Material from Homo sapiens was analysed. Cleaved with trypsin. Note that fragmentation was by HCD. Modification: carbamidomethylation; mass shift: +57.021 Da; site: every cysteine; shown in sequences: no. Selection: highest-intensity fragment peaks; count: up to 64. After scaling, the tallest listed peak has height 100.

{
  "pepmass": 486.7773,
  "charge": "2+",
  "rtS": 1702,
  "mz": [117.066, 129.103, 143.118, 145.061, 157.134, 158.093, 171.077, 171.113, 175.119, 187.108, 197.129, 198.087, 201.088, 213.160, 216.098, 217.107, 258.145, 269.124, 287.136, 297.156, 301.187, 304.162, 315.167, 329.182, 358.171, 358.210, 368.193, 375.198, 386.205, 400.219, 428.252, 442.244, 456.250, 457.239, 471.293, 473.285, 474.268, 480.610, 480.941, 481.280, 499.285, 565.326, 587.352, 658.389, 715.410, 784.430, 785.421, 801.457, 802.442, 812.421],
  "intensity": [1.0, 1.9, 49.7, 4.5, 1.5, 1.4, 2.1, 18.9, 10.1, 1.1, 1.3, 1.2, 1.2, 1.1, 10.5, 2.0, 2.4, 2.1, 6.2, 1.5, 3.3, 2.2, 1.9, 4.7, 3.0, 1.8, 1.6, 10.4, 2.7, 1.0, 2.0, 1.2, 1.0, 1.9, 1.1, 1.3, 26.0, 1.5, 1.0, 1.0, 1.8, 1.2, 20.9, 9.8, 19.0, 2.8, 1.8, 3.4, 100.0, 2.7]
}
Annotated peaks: 117.066 -> internal-SG-CO, 143.118 -> a2, 145.061 -> internal-SG, 158.093 -> y1-NH3, 171.113 -> b2, 175.119 -> y1, 187.108 -> internal-VS, 198.087 -> internal-SGA-H2O, 201.088 -> internal-AQ[Deamidated], 213.160 -> internal-IV, 216.098 -> internal-SGA, 258.145 -> b3, 287.136 -> y2-NH3, 297.156 -> b4-H2O, 304.162 -> y2, 315.167 -> b4, 329.182 -> internal-SGAI, 358.171 -> y3-NH3, 358.210 -> y7++, 368.193 -> b5-H2O, 375.198 -> y3, 386.205 -> b5, 457.239 -> y4-NH3, 471.293 -> a6, 474.268 -> y4, 481.280 -> b6-H2O, 499.285 -> b6, 587.352 -> y5, 658.389 -> y6, 715.410 -> y7, 784.430 -> y8-H2O, 785.421 -> y8-NH3, 802.442 -> y8
Likeliest peptide: AVSGAIVAQ[Deamidated]R [confident]
Molecular formula: C41H73N13O14 | Monoisotopic mass: 971.5400 Da | Source protein: Pleckstrin homology domain-containing family A member 1 (PLEKHA1, Q9HB21) | Position in protein: 283-292 | Taxon: Homo sapiens